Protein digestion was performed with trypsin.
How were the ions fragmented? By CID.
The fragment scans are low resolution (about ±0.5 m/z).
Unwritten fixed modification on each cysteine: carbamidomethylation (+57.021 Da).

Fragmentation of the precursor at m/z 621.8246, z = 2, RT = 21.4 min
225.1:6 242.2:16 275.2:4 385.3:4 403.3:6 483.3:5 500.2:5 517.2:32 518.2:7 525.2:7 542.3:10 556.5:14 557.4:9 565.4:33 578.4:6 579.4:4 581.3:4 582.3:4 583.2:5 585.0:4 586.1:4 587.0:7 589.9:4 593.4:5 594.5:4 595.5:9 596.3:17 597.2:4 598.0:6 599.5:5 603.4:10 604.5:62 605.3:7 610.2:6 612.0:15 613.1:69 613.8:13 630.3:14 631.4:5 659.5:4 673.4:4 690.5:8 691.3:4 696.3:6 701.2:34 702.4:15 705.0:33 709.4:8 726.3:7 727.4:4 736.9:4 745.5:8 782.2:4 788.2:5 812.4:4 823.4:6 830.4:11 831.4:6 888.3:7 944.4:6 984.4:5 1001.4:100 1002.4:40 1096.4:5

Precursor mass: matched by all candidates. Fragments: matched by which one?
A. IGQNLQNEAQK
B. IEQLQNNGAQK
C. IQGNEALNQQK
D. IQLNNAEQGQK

Option C, IQGNEALNQQK. b and y ions with a match: 5 for A, 8 for B, 14 for C and 7 for D.

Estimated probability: 0.99
Peak annotations:
- 275.2: y2
- 403.3: y3
- 517.2: y4
- 630.3: y5
- 701.2: y6
- 830.4: y7
- 944.4: y8
- 1001.4: y9
- 565.4: y10++
- 242.2: b2
- 542.3: b5
- 726.3: b7
- 1096.4: b10
- 500.2: y4-NH3
- 984.4: y9-NH3
- 556.5: y10-H2O++
- 225.1: b2-NH3
- 525.2: b5-NH3
- 596.3: b6-NH3
- 709.4: b7-NH3
- 823.4: b8-NH3
- 518.2: y4 isotope
- 597.2: b6-NH3 isotope
- 631.4: y5 isotope
- 702.4: y6 isotope
- 831.4: y7 isotope
- 1002.4: y9 isotope